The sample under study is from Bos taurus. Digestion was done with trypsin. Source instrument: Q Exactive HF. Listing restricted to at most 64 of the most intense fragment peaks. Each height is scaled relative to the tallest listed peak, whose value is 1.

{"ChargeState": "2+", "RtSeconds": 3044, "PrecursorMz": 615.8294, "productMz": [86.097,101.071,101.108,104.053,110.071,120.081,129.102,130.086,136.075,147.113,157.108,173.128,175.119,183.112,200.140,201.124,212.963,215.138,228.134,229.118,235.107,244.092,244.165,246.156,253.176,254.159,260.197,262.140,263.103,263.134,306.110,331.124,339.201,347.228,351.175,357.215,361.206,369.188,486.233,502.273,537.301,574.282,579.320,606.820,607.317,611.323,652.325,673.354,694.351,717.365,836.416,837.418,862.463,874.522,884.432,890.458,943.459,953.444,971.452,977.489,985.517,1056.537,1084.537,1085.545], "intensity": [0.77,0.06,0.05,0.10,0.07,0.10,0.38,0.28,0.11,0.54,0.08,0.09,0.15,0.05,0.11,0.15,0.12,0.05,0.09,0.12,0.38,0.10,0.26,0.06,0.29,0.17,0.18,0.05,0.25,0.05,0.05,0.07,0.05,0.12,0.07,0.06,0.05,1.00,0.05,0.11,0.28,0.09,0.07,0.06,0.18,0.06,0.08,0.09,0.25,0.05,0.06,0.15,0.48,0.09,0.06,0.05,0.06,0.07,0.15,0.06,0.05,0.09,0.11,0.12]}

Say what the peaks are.
y1 +K at 147.11, y2 +L at 260.20, y3 +S at 347.23, y4 +W[+3.9949] at 537.30, y5 +D at 652.33, y7 +PI at 862.46, y8 +D at 977.49, b2 +RP at 254.16, b3 +D at 369.19, b5 +PI at 579.32, b6 +D at 694.35, b7 +W[+3.9949] at 884.43, b8 +S at 971.45, b8(2+) at 486.23, b9 +L at 1084.54, y1-H2O at 129.10, y1-NH3 at 130.09, y9-H2O at 1056.54, b3-H2O at 351.18, b8-H2O at 953.44, a8 at 943.46, parent-H2O(2+) at 606.82, parent-NH3(2+) at 607.32, int. SL-CO at 173.13, int. SL-H2O at 183.11, int. SL at 201.12, int. ID at 229.12, int. DW[+3.9949] at 306.11, imm L/I at 86.10, imm K at 101.11, b9 iso1 at 1085.55

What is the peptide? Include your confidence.
RPDPIDW[+3.9949]SLK, probability 90%

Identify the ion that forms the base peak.
Peak m/z 369.188 -> b3: the first 3 residues (RPD), charge 1+.